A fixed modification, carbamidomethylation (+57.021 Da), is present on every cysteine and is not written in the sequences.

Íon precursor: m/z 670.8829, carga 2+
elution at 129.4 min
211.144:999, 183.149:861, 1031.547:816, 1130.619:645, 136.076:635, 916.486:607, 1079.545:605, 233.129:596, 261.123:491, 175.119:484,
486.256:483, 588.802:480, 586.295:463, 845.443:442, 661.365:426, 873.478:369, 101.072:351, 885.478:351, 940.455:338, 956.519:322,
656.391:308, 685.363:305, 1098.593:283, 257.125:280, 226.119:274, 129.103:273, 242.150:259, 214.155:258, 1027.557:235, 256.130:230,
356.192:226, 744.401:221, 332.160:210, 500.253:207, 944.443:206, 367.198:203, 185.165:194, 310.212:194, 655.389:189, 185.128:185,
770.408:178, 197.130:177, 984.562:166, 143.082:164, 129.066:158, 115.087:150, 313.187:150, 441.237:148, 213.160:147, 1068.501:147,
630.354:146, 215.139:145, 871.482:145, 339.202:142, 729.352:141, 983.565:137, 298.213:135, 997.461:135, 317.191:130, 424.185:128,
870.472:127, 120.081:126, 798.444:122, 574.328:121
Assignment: PLVGTGLETQVAR
Estimated confidence: good, 85%
Could also be: none found
Precursor error: +3.9 ppm
Matched intensity: 29%
Measured neutral mass: 1339.751 Da
Assignments: 175.12 = y1 +R, 574.33 = y5, 873.48 = y8 +GLE, 1031.55 = y10 +GT, 1130.62 = y11 +V, 211.14 = b2 +PL, 310.21 = b3 +V, 685.36 = y6-H2O, 798.44 = y7-H2O, 956.52 = y9-H2O, 183.15 = a2, 101.07 = imm. Q

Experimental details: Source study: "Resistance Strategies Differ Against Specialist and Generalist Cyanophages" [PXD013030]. Sample details: organism: Synechococcus; treatment: cyanophage infection. enzyme=trypsin. Mass spectrometer Q Exactive, fragmentation HCD.